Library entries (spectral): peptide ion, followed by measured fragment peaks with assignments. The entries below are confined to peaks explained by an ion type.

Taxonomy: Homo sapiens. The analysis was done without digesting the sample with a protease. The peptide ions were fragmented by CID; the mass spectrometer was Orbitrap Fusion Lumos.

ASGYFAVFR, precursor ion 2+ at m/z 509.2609
    639.36 [1.000] y5
    492.29 [0.696] y4
    859.45 [0.560] y7
    351.17 [0.442] a4
    421.25 [0.353] y3
    322.19 [0.283] y2
    379.16 [0.279] b4
    526.23 [0.262] b5
    696.34 [0.214] b7
    802.43 [0.103] y6
Confidence: secure